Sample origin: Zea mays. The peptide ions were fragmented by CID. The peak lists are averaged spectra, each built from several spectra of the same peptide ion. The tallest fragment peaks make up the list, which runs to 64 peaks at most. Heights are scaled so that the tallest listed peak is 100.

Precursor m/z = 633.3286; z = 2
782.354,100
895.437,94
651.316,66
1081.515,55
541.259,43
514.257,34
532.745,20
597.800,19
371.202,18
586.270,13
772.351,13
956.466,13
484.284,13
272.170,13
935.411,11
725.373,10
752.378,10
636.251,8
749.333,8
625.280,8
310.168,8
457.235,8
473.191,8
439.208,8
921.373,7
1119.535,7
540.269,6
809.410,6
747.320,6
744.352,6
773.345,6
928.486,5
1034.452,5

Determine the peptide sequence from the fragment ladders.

A neutral mass of 1264.643 Da follows from the precursor at m/z 633.3286 with charge 2+.

Stepping through the y ions from the C-terminus, beginning from water plus a proton (19.018):
y2 310.168: +291.150 = perhaps K + Y (order unknown)
y3 457.235: +147.067 = F
y4 514.257: +57.022 = G
y5 651.316: +137.059 = H
y6 782.354: +131.038 = M
y7 895.437: +113.083 = L/I
y8 1081.515: +186.078 = W
Gap between the last y ion and the whole peptide (MH+): 184.13 = perhaps A + L/I (order unknown)

b ladder from the N-terminus, baseline proton = 1.007:
b(n) 371.202: +370.195 = a stretch of undetermined residues
b(n) 484.284: +113.082 = L/I
b(n) 752.378: +268.094 = perhaps H + M (order unknown)
b(n) 956.466: +204.088 = perhaps F + G (order unknown)
b(n) 1119.535: +163.069 = Y
Taking water and the last b ion from MH+ leaves 128.10 = K

These singly charged ions give only part of the sequence: {184.13}WLMHGFYK. Read L as L or I.

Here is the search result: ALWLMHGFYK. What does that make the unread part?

The gap of 184.13 is AL, calculated 184.121.
Total: 1264.643 Da calculated, 1264.643 Da from the precursor.

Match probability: 99%
Identified fragments: y6 at 782.354, y7 at 895.437, y5 at 651.316, y8 at 1081.515, y8²⁺ at 541.259, y4 at 514.257, y8-NH3²⁺ at 532.745, y9²⁺ at 597.800, b3 at 371.202, b8 at 956.466, b4 at 484.284, b6 at 752.378, y2 at 310.168, y3 at 457.235, MHGF internal at 473.191, LMHG internal at 439.208, b9 at 1119.535